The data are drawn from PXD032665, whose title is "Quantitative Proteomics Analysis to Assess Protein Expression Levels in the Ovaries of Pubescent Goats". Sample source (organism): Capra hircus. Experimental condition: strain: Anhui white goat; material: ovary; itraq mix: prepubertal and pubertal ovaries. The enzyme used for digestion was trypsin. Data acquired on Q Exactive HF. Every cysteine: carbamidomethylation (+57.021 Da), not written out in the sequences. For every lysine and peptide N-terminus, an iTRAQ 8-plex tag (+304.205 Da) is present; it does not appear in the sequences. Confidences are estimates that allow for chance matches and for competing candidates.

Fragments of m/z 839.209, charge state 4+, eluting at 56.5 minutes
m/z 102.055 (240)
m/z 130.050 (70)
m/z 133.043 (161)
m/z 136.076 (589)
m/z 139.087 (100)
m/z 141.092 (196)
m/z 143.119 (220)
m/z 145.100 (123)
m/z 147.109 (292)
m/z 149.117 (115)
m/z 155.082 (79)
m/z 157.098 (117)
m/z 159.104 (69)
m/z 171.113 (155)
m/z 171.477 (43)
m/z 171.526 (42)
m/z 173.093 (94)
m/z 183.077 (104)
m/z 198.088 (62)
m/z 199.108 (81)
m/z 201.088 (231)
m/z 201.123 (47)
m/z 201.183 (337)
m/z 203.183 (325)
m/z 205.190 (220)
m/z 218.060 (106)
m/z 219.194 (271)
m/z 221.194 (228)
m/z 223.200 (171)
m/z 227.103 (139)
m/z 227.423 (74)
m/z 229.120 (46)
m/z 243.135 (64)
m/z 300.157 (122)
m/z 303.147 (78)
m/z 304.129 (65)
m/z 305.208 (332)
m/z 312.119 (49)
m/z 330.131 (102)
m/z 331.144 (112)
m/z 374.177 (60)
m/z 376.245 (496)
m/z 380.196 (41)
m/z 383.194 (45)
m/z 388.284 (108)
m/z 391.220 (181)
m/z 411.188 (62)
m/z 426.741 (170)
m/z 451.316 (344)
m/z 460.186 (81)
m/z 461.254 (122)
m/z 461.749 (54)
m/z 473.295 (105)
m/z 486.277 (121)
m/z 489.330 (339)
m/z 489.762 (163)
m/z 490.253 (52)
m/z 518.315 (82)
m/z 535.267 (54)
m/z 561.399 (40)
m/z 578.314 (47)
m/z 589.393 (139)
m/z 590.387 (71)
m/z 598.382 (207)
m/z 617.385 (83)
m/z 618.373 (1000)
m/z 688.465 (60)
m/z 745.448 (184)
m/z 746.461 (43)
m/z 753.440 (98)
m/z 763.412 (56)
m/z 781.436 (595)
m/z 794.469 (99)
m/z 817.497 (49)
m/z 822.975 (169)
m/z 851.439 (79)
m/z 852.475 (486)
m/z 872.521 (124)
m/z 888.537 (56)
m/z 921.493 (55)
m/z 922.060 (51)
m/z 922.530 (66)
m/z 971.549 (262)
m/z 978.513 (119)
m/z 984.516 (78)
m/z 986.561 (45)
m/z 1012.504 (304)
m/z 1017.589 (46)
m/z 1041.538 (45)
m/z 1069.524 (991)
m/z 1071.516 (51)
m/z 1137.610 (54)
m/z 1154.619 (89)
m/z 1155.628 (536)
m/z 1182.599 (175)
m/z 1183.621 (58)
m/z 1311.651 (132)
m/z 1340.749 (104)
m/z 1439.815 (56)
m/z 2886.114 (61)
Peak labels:
* 451.316 = y1 +K
* 598.382 = y2 +F
* 745.448 = y3 +F
* 971.549 = y5 +PE
* 486.277 = y5++
* 1155.628 = y7 +PS
* 578.314 = y7++
* 794.469 = y8++ +K
* 822.975 = y9++ +G
* 872.521 = y10++ +V
* 922.060 = y11++ +V
* 986.561 = y12++ +E
* 376.245 = b1 +A
* 489.330 = b2 +L
* 618.373 = b3 +E
* 781.436 = b4 +Y
* 852.475 = b5 +A
* 1012.504 = b6 +C
* 1069.524 = b7 +G
* 1182.599 = b8 +I
* 1311.651 = b9 +E
* 1041.538 = y6-NH3
* 1137.610 = y7-H2O
* 763.412 = b4-H2O
* 1183.621 = b17-NH3++
* 590.387 = a3
* 753.440 = a4
* 1154.619 = a8
* 143.119 = int GI-CO
* 157.098 = int VG
* 171.113 = int GI
* 173.093 = int EA-CO
* 183.077 = int EA-H2O
* 199.108 = int PE-CO
* 201.088 = int EA
* 218.060 = int CG
* 227.103 = int PE
* 243.135 = int LE
* 312.119 = int EAE-H2O
* 330.131 = int EAE
* 331.144 = int CGI
* 411.188 = int PSPE
* 460.186 = int CGIE
* 589.393 = int VGK
* 617.385 = int KPS
* 688.465 = int VVGK
* 102.055 = imm E
* 133.043 = imm C(cam)
* 136.076 = imm Y
* 305.208 = tag ion
Interpretation: ALEYACGIEAEVVGKPSPEFFK
Certainty: 99%
Lower-ranked matches: -
Modified residues: only the fixed ones
Monoisotopic mass: 3352.8145 Da
Bond coverage: 19 of 21
Stretches of unproven order: P16-S17, P18-E19